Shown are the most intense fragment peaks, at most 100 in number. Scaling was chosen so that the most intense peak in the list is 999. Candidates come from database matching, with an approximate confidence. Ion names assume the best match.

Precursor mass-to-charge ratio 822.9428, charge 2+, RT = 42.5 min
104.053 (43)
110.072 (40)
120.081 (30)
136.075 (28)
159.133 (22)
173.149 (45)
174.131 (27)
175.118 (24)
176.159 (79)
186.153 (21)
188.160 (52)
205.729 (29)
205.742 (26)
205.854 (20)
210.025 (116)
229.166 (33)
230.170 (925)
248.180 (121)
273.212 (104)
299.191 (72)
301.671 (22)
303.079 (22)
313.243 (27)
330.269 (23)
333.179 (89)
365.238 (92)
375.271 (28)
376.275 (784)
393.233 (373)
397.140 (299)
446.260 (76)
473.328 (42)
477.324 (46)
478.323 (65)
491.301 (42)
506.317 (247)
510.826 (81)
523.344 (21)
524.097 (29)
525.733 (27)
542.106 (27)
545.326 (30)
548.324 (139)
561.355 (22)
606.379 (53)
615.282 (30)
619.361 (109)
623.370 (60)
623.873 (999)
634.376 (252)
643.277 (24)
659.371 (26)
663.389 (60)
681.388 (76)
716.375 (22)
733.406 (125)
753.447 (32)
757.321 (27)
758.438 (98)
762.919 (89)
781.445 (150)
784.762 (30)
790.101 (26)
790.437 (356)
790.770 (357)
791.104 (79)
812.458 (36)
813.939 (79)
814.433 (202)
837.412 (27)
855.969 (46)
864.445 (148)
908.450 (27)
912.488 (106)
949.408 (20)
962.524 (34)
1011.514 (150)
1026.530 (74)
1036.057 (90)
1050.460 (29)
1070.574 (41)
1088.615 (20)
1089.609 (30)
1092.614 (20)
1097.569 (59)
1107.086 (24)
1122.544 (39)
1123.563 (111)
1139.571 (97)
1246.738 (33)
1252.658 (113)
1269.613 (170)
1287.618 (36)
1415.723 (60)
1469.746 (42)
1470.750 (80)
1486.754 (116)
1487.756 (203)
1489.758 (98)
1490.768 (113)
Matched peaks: 376.275: y(1); 491.301: y(2); 548.324: y(3); 619.361: y(4); 733.406: y(5); 864.445: y(6); 1011.514: y(7); 1139.571: y(8); 1252.658: y(9); 393.233: b(1); 506.317: b(2); 634.376: b(3); 781.445: b(4); 912.488: b(5); 1026.530: b(6); 1097.569: b(7); 1269.613: b(9); 716.375: y(5)-NH3; 1122.544: y(8)-NH3; 365.238: a(1); 478.323: a(2); 606.379: a(3); 753.447: a(4); 813.939: parent-H2O++; 814.433: parent-NH3++; 104.053: imm(M); 120.081: imm(F); 136.075: imm(Y); 230.170: intact tag
Rank 1: [+229.1629]-YLQFMNAGDK[+229.1629]
Certainty: 99%
Next best: none in contention
Modified residues: a TMT 6/10/11-plex tag on the N-terminus and a TMT 6/10/11-plex tag on K10
Theoretical neutral mass: 1643.8747 Da
Share of listed intensity explained: 47%
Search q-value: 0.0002
Observed mass: 1643.871 Da
Order not shown by the fragments: none

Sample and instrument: The specimen is from Oceanidesulfovibrio marinus. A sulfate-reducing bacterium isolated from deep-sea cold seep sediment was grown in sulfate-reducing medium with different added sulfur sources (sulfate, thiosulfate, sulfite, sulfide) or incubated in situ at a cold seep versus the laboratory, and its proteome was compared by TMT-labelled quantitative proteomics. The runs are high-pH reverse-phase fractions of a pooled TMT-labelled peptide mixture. Conditions of this sample: run type: fraction series; strain: CS1; material: cells. Digestion was done with trypsin. Setup: Q Exactive Plus, HCD.